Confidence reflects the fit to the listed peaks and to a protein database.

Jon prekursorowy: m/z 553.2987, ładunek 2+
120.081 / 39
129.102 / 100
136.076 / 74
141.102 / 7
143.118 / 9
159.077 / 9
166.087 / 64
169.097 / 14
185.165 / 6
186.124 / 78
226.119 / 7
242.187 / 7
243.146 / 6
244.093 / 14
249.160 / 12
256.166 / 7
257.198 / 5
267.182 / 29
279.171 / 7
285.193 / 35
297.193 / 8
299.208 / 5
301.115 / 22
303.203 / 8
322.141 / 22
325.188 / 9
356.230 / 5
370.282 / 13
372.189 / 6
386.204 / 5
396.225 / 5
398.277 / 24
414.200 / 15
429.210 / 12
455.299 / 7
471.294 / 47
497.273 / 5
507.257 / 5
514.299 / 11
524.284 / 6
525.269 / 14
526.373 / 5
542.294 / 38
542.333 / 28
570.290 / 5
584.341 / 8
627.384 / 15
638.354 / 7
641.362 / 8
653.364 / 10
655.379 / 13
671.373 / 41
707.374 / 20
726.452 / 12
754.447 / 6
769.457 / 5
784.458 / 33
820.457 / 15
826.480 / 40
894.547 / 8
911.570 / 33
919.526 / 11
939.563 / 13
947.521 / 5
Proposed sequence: TGYLEAPAGVK [0.99]
Elemental formula: C50H80N12O16 | Theoretical neutral mass: 1104.5815 Da | Explained intensity: 37% | Bonds covered: 6 of 10 | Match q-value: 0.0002 | Protein's organism: Caenorhabditis elegans | Order not shown by the fragments: T1-G2, P7-A8, G9-K11
Matched peaks:
  129.10 y1-H2O+
  136.08 immonium Y
  159.08 b2+
  226.12 int(PAG)
  285.19 y3-H2O+
  303.20 y3+
  322.14 b3+
  325.19 int(PAGV)
  356.23 y4-H2O+
  471.29 y5+
  542.33 y6+
  653.36 y7-H2O+
  671.37 y7+
  784.46 y8+
  947.52 y9+

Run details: Derived from Caenorhabditis elegans. Recorded for this sample: strain: syp-4::ha(ie29); gfp::cosa-1(meIs8); genotype: HA-tagged SYP-4, GFP-tagged COSA-1; material: meiotic nuclei from germline; time: young adult (48 hours after L1); medium: peptone-enriched nematode growth medium with E. coli OP50; treatment: bait: anti-HA antibody (SYP-4::HA); extract: anti-HA immunoprecipitation, in-gel digestion. Protease used: chymotrypsin.